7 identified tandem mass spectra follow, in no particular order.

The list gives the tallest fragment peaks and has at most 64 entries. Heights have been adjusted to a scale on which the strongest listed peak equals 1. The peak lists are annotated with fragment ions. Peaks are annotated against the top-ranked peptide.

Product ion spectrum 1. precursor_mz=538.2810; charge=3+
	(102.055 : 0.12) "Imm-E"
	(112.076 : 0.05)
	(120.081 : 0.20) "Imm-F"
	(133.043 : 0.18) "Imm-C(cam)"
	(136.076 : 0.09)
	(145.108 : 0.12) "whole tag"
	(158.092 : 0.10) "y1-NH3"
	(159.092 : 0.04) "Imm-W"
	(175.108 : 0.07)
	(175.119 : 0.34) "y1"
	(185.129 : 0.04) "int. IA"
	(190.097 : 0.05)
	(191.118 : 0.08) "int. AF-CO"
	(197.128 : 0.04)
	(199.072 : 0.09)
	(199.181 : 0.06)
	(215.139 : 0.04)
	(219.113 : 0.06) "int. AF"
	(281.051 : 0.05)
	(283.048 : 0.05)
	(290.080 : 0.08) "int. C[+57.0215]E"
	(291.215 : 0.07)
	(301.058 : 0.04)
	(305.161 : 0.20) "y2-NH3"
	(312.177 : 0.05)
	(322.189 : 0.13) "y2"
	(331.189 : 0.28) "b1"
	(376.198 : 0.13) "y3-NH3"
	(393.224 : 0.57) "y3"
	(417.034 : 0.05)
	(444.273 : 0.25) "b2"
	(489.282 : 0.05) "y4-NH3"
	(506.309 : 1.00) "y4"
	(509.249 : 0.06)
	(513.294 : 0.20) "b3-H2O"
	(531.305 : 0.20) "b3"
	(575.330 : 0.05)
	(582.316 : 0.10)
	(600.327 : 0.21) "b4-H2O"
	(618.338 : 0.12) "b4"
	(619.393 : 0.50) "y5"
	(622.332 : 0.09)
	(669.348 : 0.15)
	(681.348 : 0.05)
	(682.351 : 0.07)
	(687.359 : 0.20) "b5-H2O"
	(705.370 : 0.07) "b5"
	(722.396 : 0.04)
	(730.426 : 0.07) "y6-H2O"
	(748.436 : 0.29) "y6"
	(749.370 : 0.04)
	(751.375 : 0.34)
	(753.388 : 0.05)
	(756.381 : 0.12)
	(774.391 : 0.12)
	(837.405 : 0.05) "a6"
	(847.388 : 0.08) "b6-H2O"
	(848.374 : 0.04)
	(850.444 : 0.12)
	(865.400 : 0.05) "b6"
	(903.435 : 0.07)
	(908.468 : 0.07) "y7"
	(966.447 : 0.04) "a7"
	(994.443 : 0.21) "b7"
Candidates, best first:
1) [+144.1021]-WISSSC[+57.0215]EIIAFR, 0.99
Chemical formula: C70[13C]3H113N18[15N]O20S | Calculated monoisotopic mass: 1611.8201 Da | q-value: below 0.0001 | Observed mass: 1611.821 Da | Order not shown by the fragments: none

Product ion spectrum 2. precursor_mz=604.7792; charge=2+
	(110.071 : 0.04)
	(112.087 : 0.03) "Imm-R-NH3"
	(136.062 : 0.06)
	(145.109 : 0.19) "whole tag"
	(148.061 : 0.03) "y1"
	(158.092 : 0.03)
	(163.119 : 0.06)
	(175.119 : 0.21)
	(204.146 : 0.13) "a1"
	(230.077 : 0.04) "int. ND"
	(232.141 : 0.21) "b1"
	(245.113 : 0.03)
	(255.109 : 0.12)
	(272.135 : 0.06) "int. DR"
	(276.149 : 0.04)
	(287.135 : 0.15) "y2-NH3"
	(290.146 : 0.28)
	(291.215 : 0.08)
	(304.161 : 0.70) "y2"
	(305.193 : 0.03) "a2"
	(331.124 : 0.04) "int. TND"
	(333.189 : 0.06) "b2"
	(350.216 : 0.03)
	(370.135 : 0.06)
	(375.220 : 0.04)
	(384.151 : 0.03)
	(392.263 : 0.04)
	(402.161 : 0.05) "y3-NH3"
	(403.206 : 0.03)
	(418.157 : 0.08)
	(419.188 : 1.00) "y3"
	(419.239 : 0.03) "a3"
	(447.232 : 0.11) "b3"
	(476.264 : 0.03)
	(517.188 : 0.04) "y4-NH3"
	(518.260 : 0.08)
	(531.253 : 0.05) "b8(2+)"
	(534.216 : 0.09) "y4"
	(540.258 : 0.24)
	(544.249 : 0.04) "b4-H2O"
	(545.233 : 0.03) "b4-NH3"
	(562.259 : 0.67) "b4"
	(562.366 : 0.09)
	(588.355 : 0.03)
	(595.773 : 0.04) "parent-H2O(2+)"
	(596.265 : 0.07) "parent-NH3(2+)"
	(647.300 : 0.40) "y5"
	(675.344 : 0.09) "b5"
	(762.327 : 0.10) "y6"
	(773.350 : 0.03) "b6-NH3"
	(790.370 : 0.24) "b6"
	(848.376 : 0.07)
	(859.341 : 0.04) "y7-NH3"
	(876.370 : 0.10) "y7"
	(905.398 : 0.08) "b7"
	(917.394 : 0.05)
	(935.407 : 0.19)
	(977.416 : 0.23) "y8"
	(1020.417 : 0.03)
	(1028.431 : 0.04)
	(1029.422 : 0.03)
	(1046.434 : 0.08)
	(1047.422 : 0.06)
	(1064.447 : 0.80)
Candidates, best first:
1) [+144.1021]-STNDIDDRE, 0.99
Chemical formula: C44[13C]3H77N14[15N]O22 | Calculated monoisotopic mass: 1207.5439 Da | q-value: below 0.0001 | Observed mass: 1207.544 Da | Order not shown by the fragments: none

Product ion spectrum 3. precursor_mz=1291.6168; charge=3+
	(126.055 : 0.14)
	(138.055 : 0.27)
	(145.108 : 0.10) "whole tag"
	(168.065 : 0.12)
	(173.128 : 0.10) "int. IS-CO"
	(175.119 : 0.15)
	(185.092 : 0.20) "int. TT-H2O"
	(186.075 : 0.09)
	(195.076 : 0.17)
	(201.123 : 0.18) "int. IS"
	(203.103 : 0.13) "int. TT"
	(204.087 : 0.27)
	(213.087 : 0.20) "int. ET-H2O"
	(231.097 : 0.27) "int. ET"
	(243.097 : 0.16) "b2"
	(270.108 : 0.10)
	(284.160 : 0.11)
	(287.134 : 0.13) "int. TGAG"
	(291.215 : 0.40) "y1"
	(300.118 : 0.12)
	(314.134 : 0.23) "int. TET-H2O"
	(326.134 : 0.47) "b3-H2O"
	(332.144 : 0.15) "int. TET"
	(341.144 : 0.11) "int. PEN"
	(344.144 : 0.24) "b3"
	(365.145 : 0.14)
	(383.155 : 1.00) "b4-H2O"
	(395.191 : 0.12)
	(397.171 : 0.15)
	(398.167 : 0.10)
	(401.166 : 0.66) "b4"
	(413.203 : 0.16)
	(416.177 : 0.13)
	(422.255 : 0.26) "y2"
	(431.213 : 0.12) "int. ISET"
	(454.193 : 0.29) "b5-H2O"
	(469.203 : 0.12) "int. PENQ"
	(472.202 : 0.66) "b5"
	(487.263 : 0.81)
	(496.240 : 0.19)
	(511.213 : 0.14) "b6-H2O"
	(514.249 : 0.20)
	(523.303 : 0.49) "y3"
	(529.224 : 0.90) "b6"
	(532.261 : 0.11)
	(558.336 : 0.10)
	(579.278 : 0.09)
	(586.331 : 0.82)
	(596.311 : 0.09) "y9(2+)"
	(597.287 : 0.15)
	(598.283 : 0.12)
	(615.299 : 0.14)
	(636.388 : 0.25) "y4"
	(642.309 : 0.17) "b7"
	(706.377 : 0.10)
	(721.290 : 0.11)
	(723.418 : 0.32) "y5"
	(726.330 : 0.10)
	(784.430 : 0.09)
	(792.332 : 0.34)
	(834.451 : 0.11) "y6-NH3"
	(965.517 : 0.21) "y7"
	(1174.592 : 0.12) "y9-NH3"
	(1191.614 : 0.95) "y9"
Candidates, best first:
1) [+42.0106]-AETGAGISETVTETTVTETTVTETTEPENQSLTMK[+144.1021], 0.90
Chemical formula: C157[13C]3H266N39[15N]O68S | Calculated monoisotopic mass: 3871.8378 Da | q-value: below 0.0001 | Observed mass: 3871.829 Da | Order not shown by the fragments: A1-E2, S8-E26, P27-E28, N29-Q30

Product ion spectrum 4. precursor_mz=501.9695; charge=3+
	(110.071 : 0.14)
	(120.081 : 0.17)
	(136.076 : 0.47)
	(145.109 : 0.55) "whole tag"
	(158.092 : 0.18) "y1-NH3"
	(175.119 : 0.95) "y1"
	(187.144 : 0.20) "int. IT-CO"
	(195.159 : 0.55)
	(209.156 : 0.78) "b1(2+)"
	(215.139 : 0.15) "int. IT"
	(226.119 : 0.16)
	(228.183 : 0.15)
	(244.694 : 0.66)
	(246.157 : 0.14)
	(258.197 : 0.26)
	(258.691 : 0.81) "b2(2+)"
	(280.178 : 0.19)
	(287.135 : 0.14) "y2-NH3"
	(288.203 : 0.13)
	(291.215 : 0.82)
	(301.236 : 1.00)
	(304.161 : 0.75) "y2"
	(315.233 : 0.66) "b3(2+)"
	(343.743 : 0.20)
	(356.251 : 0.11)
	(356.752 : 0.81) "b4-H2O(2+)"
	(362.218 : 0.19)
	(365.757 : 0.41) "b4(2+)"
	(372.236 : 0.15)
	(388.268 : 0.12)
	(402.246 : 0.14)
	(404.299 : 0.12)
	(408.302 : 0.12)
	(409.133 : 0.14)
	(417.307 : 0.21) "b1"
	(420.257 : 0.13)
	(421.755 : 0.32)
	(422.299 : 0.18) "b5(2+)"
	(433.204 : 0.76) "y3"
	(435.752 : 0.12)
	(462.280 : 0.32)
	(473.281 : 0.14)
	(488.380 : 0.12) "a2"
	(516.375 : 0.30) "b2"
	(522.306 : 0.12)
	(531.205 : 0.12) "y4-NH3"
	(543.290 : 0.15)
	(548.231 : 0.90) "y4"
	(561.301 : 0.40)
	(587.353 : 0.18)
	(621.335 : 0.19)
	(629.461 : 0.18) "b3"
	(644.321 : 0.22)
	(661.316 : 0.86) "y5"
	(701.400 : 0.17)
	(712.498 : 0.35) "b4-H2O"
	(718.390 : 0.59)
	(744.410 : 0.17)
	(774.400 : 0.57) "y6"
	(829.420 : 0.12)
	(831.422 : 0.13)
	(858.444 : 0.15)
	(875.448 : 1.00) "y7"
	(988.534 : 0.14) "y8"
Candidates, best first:
1) [+144.1021]-K[+144.1021]VITLIDEER, 0.99
Chemical formula: C61[13C]6H118N16[15N]2O20 | Calculated monoisotopic mass: 1502.8912 Da | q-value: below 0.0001 | Observed mass: 1502.887 Da | Order not shown by the fragments: none

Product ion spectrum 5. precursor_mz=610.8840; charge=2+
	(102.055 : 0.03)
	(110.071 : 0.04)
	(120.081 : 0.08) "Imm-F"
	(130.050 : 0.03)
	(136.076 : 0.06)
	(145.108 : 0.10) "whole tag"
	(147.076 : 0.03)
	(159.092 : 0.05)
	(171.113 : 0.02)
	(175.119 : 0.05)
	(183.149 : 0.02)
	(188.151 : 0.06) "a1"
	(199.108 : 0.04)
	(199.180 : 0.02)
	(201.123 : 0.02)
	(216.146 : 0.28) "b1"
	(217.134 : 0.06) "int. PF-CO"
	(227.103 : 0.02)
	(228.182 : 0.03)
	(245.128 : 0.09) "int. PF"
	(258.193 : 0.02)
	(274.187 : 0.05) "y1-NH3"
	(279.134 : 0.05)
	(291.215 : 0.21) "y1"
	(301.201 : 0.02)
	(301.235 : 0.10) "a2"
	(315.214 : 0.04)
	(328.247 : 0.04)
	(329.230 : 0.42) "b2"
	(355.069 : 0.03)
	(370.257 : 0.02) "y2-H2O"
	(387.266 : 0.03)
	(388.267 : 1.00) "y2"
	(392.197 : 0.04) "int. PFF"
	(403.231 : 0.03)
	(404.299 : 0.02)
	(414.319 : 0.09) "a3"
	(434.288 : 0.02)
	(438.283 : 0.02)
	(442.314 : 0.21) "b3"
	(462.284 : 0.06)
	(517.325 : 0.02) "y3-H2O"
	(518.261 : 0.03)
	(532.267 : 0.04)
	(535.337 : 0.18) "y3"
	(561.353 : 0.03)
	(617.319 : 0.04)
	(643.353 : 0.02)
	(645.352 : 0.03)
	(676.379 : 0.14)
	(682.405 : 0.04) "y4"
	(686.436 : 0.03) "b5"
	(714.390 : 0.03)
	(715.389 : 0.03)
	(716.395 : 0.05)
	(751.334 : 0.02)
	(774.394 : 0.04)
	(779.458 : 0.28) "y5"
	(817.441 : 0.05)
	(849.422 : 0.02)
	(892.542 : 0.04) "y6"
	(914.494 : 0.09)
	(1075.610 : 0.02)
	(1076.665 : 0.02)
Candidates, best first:
1) [+144.1021]-AILPFFPK[+144.1021], 0.99
Chemical formula: C57[13C]6H97N11[15N]2O11 | Calculated monoisotopic mass: 1219.7573 Da | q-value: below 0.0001 | Observed mass: 1219.753 Da | Order not shown by the fragments: none

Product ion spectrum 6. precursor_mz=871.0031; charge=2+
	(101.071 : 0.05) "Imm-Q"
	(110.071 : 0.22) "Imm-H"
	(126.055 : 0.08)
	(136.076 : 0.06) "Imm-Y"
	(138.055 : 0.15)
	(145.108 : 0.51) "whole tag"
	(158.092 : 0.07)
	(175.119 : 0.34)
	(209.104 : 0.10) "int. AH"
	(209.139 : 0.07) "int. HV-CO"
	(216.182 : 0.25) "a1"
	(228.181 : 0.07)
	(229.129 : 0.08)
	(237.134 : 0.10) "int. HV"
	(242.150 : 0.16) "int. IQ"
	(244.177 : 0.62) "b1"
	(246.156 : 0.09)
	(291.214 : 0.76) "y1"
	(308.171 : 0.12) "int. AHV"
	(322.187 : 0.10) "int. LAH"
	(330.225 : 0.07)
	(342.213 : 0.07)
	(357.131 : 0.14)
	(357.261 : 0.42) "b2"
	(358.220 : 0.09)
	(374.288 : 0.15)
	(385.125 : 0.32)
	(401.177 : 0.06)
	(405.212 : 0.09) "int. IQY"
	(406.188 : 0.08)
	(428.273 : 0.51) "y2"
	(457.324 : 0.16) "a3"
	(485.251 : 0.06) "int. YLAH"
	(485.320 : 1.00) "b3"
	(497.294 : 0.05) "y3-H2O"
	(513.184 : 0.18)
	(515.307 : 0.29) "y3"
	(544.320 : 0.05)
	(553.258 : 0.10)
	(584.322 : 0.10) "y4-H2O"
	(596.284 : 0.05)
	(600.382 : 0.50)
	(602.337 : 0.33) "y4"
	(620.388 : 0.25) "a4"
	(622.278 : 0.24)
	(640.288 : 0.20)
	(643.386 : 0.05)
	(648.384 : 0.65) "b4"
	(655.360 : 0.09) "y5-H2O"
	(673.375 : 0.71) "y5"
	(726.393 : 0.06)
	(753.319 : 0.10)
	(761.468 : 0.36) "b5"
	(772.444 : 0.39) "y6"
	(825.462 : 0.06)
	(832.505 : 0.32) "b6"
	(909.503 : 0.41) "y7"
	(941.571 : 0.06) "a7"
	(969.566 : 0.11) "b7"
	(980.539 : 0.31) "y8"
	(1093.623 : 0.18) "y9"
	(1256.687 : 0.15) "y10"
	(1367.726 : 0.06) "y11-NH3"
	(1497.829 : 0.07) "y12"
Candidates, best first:
1) [+144.1021]-VIQYLAHVASSHK[+144.1021], 0.99
Chemical formula: C74[13C]6H129N21[15N]2O20 | Calculated monoisotopic mass: 1739.9926 Da | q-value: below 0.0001 | Observed mass: 1739.992 Da | Order not shown by the fragments: none

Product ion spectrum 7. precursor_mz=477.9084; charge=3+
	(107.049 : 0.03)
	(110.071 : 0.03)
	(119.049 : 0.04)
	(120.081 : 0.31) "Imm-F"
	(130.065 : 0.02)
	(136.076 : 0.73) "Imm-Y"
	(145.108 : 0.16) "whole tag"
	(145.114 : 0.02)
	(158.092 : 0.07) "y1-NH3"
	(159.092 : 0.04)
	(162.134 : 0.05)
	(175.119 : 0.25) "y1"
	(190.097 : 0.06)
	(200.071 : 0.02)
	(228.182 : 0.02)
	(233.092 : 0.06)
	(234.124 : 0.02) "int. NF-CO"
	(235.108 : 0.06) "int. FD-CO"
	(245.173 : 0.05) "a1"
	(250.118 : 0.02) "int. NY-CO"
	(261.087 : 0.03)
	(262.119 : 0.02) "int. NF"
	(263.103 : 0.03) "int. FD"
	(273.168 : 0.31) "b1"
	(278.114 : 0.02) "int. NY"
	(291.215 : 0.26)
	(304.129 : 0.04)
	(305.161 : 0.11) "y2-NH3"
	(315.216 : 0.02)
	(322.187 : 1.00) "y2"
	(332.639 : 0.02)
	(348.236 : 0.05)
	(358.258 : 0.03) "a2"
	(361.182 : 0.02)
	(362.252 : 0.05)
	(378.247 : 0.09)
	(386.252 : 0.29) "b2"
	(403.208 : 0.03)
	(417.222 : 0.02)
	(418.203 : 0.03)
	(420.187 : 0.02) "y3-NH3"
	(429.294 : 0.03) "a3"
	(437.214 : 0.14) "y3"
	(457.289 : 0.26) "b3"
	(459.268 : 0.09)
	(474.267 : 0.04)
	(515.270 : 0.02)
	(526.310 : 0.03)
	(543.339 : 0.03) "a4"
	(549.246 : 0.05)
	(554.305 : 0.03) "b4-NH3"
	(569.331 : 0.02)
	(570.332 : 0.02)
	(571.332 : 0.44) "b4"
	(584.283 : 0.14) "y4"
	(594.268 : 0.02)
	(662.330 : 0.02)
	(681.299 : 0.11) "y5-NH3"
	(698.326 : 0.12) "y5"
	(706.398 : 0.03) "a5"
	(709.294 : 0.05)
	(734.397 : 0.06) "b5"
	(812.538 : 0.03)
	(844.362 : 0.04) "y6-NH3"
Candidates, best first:
1) [+144.1021]-QLANYNFDFR, 0.99
Chemical formula: C63[13C]3H94N17[15N]O18 | Calculated monoisotopic mass: 1430.7064 Da | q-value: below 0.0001 | Observed mass: 1430.703 Da | Order not shown by the fragments: none

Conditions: The sample comes from Mus musculus. The sample: material: sperm; itraq mix: Cmtm4 knockout and wild type. Enzyme: trypsin. Mass spectrometer used: Q Exactive.